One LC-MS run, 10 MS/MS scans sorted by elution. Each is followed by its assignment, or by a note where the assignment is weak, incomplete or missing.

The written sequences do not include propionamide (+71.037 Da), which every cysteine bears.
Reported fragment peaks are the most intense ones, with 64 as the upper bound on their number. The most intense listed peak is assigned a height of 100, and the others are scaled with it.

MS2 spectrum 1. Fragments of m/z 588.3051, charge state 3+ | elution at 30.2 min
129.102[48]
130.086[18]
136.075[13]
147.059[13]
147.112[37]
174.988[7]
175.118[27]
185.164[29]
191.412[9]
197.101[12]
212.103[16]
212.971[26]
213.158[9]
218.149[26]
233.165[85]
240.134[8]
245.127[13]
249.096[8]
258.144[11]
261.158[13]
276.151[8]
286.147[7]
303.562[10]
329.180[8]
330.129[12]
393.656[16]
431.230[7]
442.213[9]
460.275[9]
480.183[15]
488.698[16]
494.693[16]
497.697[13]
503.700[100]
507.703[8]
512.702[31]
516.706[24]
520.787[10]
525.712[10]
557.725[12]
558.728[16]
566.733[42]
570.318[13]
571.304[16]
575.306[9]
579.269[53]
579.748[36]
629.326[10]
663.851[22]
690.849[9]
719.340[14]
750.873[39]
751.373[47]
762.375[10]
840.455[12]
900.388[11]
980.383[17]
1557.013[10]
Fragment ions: 147.112 y1, 218.149 y2, 460.275 y4, 575.306 y5, 840.455 y7, 520.787 y9^2, 663.851 y12^2, 750.873 y13^2, 261.158 b2, 129.102 y1-18, 130.086 y1-17, 329.180 y3-18, 233.165 a2, 751.373 y13^2 13C
Interpretation: FICGTQSIHKDLEAK isolated at M+2
Match confidence: 0.99
Runners-up: nothing close
Mods: only the fixed ones; Precursor neutral mass: 1761.893 Da (M+2 peak)

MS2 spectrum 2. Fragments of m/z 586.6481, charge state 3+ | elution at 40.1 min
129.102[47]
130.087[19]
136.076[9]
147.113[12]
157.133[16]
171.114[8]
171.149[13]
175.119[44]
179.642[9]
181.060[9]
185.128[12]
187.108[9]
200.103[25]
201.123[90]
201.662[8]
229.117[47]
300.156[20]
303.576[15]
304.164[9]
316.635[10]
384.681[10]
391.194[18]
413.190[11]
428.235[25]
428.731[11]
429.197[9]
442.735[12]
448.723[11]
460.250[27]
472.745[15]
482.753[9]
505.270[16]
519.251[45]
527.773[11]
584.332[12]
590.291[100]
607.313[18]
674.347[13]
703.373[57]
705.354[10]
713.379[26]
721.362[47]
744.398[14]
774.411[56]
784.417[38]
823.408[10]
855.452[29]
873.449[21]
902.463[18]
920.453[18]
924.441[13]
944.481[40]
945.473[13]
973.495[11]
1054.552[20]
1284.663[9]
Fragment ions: 175.119 y1, 304.164 y2, 391.194 y3, 519.251 y4, 590.291 y5, 703.373 y6, 774.411 y7, 902.463 y8, 973.495 y9, 584.332 b5, 713.379 b6, 784.417 b7, 855.452 b8, 428.235 b8^2, 1054.552 b10, 527.773 b10^2, 442.735 y8-18^2, 157.133 AL-28 internal, 185.128 AL internal, 200.103 AQ internal, 201.123 DL-28 internal, 229.117 DL internal, 429.197 DLEA internal
Interpretation: KVQDLEAAQALAQSER isolated at M+1
Match confidence: 0.99
Runners-up: nothing close
Mods: none; Precursor neutral mass: 1756.922 Da (M+1 peak)

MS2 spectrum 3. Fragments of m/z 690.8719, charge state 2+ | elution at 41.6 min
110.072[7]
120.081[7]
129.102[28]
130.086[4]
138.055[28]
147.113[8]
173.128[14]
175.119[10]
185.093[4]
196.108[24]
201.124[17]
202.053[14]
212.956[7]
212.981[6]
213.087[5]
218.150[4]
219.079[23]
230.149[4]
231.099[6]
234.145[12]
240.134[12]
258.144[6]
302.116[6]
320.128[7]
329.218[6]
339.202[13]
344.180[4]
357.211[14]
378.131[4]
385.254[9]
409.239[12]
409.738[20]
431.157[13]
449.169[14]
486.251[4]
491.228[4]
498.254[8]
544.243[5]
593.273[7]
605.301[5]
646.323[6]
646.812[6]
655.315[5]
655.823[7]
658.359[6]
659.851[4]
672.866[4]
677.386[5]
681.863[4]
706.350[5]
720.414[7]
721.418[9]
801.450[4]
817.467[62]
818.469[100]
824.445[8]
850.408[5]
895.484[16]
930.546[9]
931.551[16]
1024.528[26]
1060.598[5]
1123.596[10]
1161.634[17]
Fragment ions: 147.113 y1, 234.145 y2, 677.386 y6, 824.445 y7, 895.484 y8, 1024.528 y9, 1123.596 y10, 258.144 b2, 357.211 b3, 486.251 b4, 129.102 y1-18, 130.086 y1-17, 240.134 b2-18, 339.202 b3-18, 230.149 a2, 329.218 a3, 681.863 precursor-18^2, 120.081 imm F
Interpretation: [Formyl]-TKVEAFQTTISK
Match confidence: 0.85
Runners-up: nothing close
Mods: formylation on the N-terminus; Precursor neutral mass: 1379.729 Da

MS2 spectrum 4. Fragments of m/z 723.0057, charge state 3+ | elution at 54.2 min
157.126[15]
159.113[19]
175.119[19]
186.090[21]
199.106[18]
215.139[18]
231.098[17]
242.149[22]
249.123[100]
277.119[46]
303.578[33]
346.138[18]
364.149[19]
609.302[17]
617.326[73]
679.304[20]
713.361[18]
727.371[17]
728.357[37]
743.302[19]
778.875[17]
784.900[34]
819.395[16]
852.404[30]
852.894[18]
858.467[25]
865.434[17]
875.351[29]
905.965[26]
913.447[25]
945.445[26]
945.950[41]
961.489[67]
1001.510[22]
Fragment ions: 961.489 y9, 728.357 y13^2, 778.875 y14^2, 852.404 y15^2, 945.445 y17^2, 277.119 b2, 364.149 b3, 913.447 y17-64^2, 346.138 b3-18, 249.123 a2, 945.950 y17^2 13C
Interpretation: FESVM[Oxidation]TDLEHPSPSEVFAK isolated at M+1
Match confidence: 0.90
Runners-up: nothing close
Mods: oxidation on M5; Precursor neutral mass: 2165.995 Da (M+1 peak)

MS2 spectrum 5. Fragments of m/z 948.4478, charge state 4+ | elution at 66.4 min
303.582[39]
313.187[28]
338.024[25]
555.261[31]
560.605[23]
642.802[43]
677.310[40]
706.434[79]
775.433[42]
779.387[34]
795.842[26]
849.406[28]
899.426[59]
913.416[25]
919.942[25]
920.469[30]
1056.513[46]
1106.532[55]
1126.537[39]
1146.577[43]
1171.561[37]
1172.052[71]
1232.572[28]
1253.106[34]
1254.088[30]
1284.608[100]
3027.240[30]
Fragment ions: 677.310 y6, 1284.608 y11, 642.802 y11^2, 913.416 b16^2, 1106.532 b20^2, 1172.052 b21^2
Interpretation: ELERVDSGYRSAM[Oxidation]SVQ[Deamidated]SSLVMYPIYAYGSEEQK isolated at M+1
Match confidence: 0.40
Runners-up: ELERVDSGYRSAM[Oxidation]SVQSSLVMYPIYAYGSEEQK isolated at M+2 - 0.20
Precursor neutral mass: 3789.762 Da (M+1 peak)

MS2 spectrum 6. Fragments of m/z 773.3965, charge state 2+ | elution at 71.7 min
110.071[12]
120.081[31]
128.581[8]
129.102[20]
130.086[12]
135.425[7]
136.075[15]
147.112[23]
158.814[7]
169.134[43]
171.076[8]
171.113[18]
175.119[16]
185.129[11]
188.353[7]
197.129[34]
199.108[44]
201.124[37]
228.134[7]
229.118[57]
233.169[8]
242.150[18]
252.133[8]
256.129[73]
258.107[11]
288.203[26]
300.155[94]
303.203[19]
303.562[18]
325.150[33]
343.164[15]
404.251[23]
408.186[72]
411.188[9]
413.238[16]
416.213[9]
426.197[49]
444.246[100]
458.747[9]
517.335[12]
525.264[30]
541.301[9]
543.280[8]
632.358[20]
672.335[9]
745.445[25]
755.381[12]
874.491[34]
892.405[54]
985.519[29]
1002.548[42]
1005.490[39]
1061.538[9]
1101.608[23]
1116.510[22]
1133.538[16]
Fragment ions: 147.112 y1, 444.246 y4, 892.405 y8, 1005.490 y9, 1133.538 y10, 229.118 b2, 300.155 b3, 413.238 b4, 541.301 b5, 129.102 y1-18, 130.086 y1-17, 1116.510 y10-17, 201.124 a2
Interpretation: DLAIQLGM[Dioxidation]LDPAEK
Match confidence: 0.85
Runners-up: nothing close
Mods: dioxidation on M8; Precursor neutral mass: 1544.778 Da

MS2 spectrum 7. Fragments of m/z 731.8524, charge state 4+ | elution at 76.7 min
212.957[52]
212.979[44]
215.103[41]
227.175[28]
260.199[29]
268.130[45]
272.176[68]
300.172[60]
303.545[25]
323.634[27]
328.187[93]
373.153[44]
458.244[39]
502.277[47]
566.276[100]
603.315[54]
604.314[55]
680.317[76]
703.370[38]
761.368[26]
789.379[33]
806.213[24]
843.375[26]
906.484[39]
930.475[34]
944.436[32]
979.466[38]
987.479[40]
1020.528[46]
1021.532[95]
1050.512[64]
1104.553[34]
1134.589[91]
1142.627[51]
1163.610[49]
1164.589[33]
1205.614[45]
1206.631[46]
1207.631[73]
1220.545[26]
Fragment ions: 566.276 y4, 680.317 y5, 843.375 y6, 944.436 y7, 1220.545 y9, 1104.553 b10, 502.277 y4-64, 603.315 b5-18, 789.379 b7-18, 987.479 b9-18, 604.314 b5-18 13C
Interpretation: EKYSIGEPTVPSTIAEEFTYNPFM[Oxidation]R isolated at M+2
Match confidence: 0.90
Runners-up: nothing close
Mods: oxidation on M24; Precursor neutral mass: 2923.380 Da (M+2 peak)

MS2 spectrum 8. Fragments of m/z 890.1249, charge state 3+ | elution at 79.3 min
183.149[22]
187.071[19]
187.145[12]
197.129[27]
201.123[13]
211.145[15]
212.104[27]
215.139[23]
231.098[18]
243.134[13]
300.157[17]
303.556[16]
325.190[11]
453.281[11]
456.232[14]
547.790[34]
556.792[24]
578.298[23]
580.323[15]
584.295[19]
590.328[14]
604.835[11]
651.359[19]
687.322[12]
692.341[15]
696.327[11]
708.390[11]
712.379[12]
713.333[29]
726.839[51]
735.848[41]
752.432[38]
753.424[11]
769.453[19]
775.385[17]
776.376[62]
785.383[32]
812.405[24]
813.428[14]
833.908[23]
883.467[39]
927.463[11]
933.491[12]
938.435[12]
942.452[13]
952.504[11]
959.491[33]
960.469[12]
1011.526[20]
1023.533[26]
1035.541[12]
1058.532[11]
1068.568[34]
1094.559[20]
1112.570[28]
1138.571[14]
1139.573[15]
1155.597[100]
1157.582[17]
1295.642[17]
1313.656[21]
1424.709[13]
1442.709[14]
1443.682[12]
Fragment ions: 1442.709 y13, 325.190 b3, 1112.570 b10, 1424.709 y13-18, 1094.559 b10-18
Interpretation: NLPDPVFESILTGSFPLMSHPGRR isolated at M+1
Match confidence: 0.45
Runners-up: N[Deamidated]LPDPVFESILTGSFPLMSHPGRR - 0.05
Precursor neutral mass: 2667.353 Da (M+1 peak)

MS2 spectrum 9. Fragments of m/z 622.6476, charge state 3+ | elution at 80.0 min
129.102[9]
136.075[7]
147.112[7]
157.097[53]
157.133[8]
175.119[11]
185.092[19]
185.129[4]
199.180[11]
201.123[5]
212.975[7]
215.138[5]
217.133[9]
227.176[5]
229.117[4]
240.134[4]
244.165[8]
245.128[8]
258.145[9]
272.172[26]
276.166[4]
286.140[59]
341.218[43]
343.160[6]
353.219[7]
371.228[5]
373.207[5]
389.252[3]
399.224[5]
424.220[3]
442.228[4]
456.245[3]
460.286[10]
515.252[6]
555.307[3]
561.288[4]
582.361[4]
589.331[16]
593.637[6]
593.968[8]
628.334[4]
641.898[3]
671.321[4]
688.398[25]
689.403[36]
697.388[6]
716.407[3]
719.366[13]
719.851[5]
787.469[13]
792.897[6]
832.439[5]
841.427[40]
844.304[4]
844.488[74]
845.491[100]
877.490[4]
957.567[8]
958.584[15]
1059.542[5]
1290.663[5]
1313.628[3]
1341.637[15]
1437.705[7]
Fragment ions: 147.112 y1, 244.165 y2, 341.218 y3, 582.361 y5, 719.366 y6, 832.439 y7, 1290.663 y11, 1437.705 y12, 792.897 y13^2, 841.427 y14^2, 561.288 y14^3, 593.637 y15^3, 185.092 b2, 129.102 y1-18, 157.097 a2, 593.968 y15^3 13C
Interpretation: SPPFFEDLTLDLQPPK + a sodium ion in place of a proton (+21.982 Da) (site open)
Match confidence: 0.90
Runners-up: nothing close
Precursor neutral mass: 1864.921 Da

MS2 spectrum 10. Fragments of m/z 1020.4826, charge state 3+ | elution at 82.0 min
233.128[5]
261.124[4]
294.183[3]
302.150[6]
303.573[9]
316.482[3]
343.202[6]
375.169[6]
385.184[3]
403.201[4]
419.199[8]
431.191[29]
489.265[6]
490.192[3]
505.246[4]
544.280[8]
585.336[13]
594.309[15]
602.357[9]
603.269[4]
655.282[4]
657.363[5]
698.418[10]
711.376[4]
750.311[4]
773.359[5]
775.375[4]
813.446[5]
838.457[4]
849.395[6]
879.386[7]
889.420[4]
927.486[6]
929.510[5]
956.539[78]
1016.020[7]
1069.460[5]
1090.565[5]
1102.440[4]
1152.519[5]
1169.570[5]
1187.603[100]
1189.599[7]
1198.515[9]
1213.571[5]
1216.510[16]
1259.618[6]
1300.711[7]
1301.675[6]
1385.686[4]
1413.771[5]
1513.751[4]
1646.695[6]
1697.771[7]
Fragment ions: 585.336 y5, 698.418 y6, 813.446 y7, 927.486 y8, 1090.565 y9, 1187.603 y10, 594.309 y10^2, 1300.711 y11, 1413.771 y12, 1069.460 b10, 1216.510 b11, 1646.695 b15, 431.191 b4-18, 750.311 b7-18, 233.128 PY-28 internal, 261.124 PY internal, 302.150 FGP internal, 375.169 PYN internal, 490.192 PYND internal, 544.280 PGFEI internal, 657.363 PGFEII internal
Interpretation: PTSYDGFGPFM[Oxidation]PGFEIIPYNDLPALER
Match confidence: 0.90
Runners-up: nothing close
Mods: oxidation on M11; Precursor neutral mass: 3058.426 Da

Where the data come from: The sample was taken from Bos taurus. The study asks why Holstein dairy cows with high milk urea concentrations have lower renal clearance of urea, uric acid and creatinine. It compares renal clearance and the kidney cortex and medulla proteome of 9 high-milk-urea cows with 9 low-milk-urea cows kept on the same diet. Experimental condition: strain: German Holstein; material: kidney cortex and medulla; medium: total mixed ration, 15% crude protein. Cleavage enzyme: trypsin. Mass spectrometer used: Q Exactive HF.